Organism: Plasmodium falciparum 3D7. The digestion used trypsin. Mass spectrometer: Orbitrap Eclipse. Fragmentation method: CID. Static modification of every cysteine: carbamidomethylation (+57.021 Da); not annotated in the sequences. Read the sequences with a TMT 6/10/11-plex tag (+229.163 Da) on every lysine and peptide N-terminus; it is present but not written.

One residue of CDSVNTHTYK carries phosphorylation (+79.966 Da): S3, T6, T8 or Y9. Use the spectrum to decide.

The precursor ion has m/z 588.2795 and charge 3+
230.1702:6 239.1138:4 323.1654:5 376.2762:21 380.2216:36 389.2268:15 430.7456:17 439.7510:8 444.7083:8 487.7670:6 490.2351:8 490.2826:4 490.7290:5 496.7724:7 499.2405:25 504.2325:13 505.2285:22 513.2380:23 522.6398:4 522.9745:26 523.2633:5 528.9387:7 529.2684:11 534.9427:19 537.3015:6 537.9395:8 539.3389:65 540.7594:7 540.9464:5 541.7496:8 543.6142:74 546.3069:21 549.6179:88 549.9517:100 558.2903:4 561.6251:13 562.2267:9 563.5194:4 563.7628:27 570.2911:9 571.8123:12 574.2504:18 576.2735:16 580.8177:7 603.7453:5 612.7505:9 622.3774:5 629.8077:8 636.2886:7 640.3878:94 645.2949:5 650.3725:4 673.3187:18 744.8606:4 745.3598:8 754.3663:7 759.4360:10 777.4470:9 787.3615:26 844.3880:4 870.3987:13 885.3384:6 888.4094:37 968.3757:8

Localization to S3 is in line with y5²⁺ at 439.7510, y6²⁺ at 496.7724 and y7²⁺ at 546.3069; localization to T6 is not. Evidence: y4²⁺ at 389.2268, y7²⁺ at 546.3069 and y3 at 640.3878. Fits S3. Does not fit T8. Looking at y2 at 539.3389, y7²⁺ at 546.3069 and y3 at 640.3878, the match is with S3, not with Y9. Result: site S3, CDS(+79.97)VNTHTYK.

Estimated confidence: 99%
Ion assignments: 640.3878: y3 | 539.3389: y2 | 888.4094: b6-H3PO4 | 380.2216: y4-H2O²⁺ | 563.7628: b8-H3PO4²⁺ | 787.3615: b5-H3PO4 | 513.2380: b7-H3PO4²⁺ | 505.2285: b2 | 376.2762: y1 | 546.3069: y7²⁺ | 673.3187: b4-H3PO4 | 574.2504: b3-H3PO4 | 430.7456: y5-H2O²⁺ | 389.2268: y4²⁺ | 759.4360: y4-H2O | 562.2267: b7²⁺ | 777.4470: y4 | 612.7505: b8²⁺ | 629.8077: y8²⁺ | 439.7510: y5²⁺ | 968.3757: b6-H2O | 496.7724: y6²⁺ | 580.8177: y8-H3PO4²⁺ | 537.3015: y7-H2O²⁺ | 487.7670: y6-H2O²⁺ | 230.1702: cleaved tag | 885.3384: b5 | 622.3774: y3-H2O | 645.2949: b9-H3PO4²⁺ | 603.7453: b8-H2O²⁺ | 239.1138: internal TH